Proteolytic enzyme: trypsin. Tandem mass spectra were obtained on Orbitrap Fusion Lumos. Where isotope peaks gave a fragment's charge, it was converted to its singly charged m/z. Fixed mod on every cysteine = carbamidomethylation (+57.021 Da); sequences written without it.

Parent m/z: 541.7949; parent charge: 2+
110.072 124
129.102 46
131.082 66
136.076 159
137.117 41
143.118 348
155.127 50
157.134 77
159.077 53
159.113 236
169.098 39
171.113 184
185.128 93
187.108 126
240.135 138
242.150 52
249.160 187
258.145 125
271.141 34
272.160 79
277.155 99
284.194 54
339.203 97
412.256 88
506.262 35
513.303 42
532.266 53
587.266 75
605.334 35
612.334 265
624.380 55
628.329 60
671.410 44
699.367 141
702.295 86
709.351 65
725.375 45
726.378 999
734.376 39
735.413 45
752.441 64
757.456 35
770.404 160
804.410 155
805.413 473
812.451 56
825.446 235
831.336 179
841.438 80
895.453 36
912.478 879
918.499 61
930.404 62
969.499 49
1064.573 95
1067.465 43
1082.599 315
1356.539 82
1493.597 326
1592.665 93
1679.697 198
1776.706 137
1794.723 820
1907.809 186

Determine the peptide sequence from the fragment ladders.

In neutral form, the 2+ precursor at m/z 541.7949 has a mass of 1081.575 Da.

Reading from the C-terminal end, the y series starts at water plus a proton (19.018):
y1 185.128: +166.110 = R(+10.01)
y ion 513.303: +328.175 = a gap (residues unknown)
y ion 628.329: +115.026 = D
y ion 699.367: +71.038 = A
y ion 770.404: +71.037 = A
y ion 912.478: +142.074 = tentatively A + A
y ion 969.499: +57.021 = G
Step from the last y ion to MH+: 113.08 = L/I

With a proton (1.007) as the starting point, the b ladder from the N-terminus reads:
b2 171.113: +170.106 = a gap that could be A + V, or G + L/I
b3 242.150: +71.037 = A
b ion 841.438: +599.288 = a gap (residues unknown)
How far from the last b ion to MH+ minus water? 223.13 = a gap (residues unknown)

b 242.150 plus y 770.404 differs from the neutral mass plus two protons by 71.04 = A
b 841.438 plus y 513.303 differs from the neutral mass plus two protons by 271.15 = a gap (residues unknown)
b 841.438 plus y 185.128 differs from the neutral mass plus two protons by 57.02 = G

That gives LGAAAAD<gap 271.15>GR[Label:13C(6)15N(4)]; these steps do not settle the rest. L is written for L/I.

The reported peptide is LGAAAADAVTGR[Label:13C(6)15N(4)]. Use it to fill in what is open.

The gap of 271.15 is AVT, calculated 271.153.
Total: 1081.576 Da calculated, 1081.575 Da from the precursor.

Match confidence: 99%
Matched peaks:
912.478 y10
143.118 a2
171.113 b2
770.404 y8
699.367 y7
240.135 VTG-H2O internal
258.145 VTG internal
185.128 y1
841.438 b10
272.160 AVT internal
628.329 y6
242.150 b3
969.499 y11
513.303 y5
895.453 y10-NH3
271.141 GAAA internal